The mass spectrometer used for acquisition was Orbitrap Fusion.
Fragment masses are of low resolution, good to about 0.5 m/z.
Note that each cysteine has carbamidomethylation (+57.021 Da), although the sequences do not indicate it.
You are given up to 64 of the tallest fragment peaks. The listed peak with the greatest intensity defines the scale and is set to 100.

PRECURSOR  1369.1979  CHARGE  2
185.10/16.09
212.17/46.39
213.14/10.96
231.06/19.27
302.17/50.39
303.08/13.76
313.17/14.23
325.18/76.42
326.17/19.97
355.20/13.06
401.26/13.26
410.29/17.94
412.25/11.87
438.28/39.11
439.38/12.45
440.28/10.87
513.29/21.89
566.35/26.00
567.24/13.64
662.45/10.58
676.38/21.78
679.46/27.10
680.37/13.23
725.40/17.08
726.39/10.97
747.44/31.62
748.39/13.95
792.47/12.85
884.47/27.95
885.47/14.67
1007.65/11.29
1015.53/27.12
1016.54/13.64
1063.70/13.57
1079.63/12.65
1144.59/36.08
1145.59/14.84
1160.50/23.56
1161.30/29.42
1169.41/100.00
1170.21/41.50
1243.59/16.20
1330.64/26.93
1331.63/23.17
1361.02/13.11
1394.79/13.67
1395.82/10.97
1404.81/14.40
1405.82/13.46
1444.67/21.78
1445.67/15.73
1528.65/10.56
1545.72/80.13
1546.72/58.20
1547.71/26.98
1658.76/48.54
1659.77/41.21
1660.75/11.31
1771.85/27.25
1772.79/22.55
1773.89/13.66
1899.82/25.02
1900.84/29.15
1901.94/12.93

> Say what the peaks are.
  185.10 y1 +R[Label:13C(6)15N(4)]
  313.17 y2 +Q
  412.25 y3 +V
  513.29 y4 +T
  676.38 y5 +Y
  747.44 y6 +A
  884.47 y7 +H
  1015.53 y8 +M
  1144.59 y9 +E
  1243.59 y10 +V
  1330.64 y11 +S
  1444.67 y12 +N
  1545.72 y13 +T
  1658.76 y14 +I
  1771.85 y15 +L
  1899.82 y16 +Q
  1063.70 y18^2+ +LI
  1169.41 y20^2+ +PN
  231.06 b2 +DD
  302.17 b3 +A
  401.26 b4 +V
  725.40 b7 +PNL
  1079.63 b10 +IQL
  1528.65 y13-NH3
  748.39 y6 M+1
  885.47 y7 M+1
  1016.54 y8 M+1
  1145.59 y9 M+1
  1331.63 y11 M+1
  1445.67 y12 M+1
  1546.72 y13 M+1
  1659.77 y14 M+1
  1772.79 y15 M+1
  1900.84 y16 M+1

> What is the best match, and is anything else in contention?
{"DDAVPNLIQLITNSVEMHAYTVQR[Label:13C(6)15N(4)]": "99%"}

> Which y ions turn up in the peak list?
y1, y2, y3, y4, y5, y6, y7, y8, y9, y10, y11, y12, y13, y14, y15, y16, y18 and y20.

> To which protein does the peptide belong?
AP-1 complex subunit gamma-1 (AP1G1, O43747), residues 435 to 458.

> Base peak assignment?
Ion y20^2+ is the peak at m/z 1169.41: the last 20 residues (PNLIQLITNSVEMHAYTVQR), charge 2+.